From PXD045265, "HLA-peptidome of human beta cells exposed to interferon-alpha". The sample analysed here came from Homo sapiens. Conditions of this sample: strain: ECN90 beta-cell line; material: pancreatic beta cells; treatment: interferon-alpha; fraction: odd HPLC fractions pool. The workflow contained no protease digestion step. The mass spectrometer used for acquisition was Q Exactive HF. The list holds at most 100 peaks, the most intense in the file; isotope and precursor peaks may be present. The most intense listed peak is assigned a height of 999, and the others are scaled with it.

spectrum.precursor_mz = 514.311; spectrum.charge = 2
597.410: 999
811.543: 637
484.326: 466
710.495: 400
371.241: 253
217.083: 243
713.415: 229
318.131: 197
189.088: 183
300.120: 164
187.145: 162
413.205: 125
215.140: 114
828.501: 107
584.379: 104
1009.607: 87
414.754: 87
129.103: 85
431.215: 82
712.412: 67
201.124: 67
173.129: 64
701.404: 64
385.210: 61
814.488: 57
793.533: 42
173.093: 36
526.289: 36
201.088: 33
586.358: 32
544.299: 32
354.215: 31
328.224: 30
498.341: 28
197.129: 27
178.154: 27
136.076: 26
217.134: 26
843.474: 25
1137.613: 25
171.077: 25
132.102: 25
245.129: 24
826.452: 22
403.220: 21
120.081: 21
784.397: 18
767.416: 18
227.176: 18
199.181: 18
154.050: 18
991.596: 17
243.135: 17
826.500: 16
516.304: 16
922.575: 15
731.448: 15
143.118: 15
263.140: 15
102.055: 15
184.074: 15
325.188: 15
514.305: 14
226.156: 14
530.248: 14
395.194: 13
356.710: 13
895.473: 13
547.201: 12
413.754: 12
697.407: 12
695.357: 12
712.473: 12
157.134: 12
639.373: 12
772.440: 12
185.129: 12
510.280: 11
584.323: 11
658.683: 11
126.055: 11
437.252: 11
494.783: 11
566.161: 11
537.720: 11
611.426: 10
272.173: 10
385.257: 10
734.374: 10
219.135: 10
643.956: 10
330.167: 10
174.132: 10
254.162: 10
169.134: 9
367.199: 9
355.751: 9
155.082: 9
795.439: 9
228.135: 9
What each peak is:
  371.241 y3 +PRV
  484.326 y4 +I
  597.410 y5 +I
  710.495 y6 +L
  355.751 y6^2
  811.543 y7 +T
  217.083 b2 +SE
  318.131 b3 +T
  431.215 b4 +L
  544.299 b5 +I
  354.215 y3-17
  793.533 y7-18
  922.575 y8-18
  300.120 b3-18
  413.205 b4-18
  526.289 b5-18
  639.373 b6-18
  189.088 a2
  403.220 a4
  516.304 a5
  187.145 internal TL-28
  197.129 internal TL-18
  199.181 internal LI-28
  215.140 internal TL
  227.176 internal LI
  254.162 internal PR
  328.224 internal TLI
  102.055 imm E
Proposed peptides: {"SETLIIPRV": "98%"}
Elemental formula: C46H82N12O14 | Calculated mass: 1026.6073 Da | Explained intensity: 68% | Bonds covered: 5 of 8 | Source protein: Nesprin-2 (SYNE2, Q8WXH0) | Protein's organism: Homo sapiens | Observed mass: 1026.607 Da | Residues whose order the peaks leave open: S1-E2, P7-V9